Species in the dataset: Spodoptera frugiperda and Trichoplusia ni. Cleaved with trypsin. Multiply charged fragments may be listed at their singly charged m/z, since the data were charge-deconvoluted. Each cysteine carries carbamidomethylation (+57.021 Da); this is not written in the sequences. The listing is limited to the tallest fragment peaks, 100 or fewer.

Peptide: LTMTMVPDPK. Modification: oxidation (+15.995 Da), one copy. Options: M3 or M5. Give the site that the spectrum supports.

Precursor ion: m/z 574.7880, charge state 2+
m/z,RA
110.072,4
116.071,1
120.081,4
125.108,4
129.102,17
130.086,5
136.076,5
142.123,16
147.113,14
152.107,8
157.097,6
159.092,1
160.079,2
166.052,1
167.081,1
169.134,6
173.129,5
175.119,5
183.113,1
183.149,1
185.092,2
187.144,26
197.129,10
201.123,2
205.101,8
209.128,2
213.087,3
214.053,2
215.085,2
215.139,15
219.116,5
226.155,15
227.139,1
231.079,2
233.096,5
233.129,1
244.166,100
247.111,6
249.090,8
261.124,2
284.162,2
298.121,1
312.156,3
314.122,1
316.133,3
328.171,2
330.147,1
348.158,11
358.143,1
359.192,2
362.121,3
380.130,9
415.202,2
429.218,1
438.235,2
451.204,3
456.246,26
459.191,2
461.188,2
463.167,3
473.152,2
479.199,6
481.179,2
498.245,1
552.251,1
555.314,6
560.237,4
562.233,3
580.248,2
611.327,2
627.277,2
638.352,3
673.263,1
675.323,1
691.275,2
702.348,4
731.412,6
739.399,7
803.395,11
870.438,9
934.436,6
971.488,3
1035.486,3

The modified site is M5, giving LTMTM[+15.9949]VPDPK. The modification must be on M5, not on M3, to fit y6 at 702.348 and y7 at 803.395.

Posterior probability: 0.99
Fragment ions: 147.11: y1, 244.17: y2, 359.19: y3, 456.25: y4, 555.31: y5, 702.35: y6, 803.40: y7, 934.44: y8, 1035.49: y9, 215.14: b2, 129.10: y1-H2O, 130.09: y1-NH3, 226.16: y2-H2O, 227.14: y2-NH3, 438.24: y4-H2O, 638.35: y6-CH4SO, 739.40: y7-CH4SO, 870.44: y8-CH4SO, 971.49: y9-CH4SO, 197.13: b2-H2O, 328.17: b3-H2O, 429.22: b4-H2O, 675.32: b6-H2O, 187.14: a2, 185.09: internal PD-CO, 205.10: internal TM-CO, 213.09: internal PD, 215.09: internal TM-H2O, 219.12: internal M[+15.9949]V-CO, 231.08: internal TM[+15.9949]-H2O, 233.10: internal TM, 247.11: internal M[+15.9949]V, 249.09: internal TM[+15.9949], 312.16: internal VPD, 330.15: internal TM[+15.9949]V-H2O, 348.16: internal TM[+15.9949]V, 362.12: internal MTM[+15.9949]-H2O, 380.13: internal MTM[+15.9949], 459.19: internal M[+15.9949]VPD, 479.20: internal MTM[+15.9949]V, 481.18: internal TMTM[+15.9949]